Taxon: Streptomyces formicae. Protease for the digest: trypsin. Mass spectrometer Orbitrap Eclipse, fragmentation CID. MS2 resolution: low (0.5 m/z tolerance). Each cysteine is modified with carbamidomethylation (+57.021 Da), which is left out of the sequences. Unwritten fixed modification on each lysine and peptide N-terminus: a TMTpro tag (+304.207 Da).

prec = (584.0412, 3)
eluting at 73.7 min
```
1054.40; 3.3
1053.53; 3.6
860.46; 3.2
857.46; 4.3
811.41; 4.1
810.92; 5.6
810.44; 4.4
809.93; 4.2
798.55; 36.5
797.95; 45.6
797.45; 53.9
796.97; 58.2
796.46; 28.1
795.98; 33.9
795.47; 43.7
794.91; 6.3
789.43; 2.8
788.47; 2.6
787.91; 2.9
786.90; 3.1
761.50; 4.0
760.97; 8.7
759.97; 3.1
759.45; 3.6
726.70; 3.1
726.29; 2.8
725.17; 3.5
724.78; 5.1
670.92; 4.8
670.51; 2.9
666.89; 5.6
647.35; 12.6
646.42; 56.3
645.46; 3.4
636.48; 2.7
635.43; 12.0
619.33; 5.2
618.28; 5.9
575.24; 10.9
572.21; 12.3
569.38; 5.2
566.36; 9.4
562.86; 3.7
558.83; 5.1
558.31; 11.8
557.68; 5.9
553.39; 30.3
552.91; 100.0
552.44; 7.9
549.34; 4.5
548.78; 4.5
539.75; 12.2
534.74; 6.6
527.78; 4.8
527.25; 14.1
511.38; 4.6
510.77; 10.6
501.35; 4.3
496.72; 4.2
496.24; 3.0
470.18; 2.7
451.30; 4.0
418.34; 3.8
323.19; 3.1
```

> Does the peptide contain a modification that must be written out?
Modifications to report: none.

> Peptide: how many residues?
10 amino acid residues.

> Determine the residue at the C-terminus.
Lysine, K.

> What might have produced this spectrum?
LIDLTVRPSK
Assignment confidence: 0.99

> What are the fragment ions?
552.91 (y7^2) | 646.42 (b3) | 647.35 (b3 M+1) | 635.43 (y3) | 558.31 (b7^2) | 666.89 (y9^2) | 451.30 (y1) | 418.34 (b1) | 759.45 (b4) | 860.46 (b5) | 636.48 (y3 M+1)

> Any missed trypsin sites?
The peptide contains none.

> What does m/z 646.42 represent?
m/z 646.42 is identified as b3, representing the first 3 residues (LID), charge 1+.

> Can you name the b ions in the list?
b1, b3, b4, b5 and b7.

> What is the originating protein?
UDP-N-acetylglucosamine 1-carboxyvinyltransferase (KY5_6128c, A0A291QI05), residues 365 to 374; the same sequence is also encoded elsewhere (other genes: 1).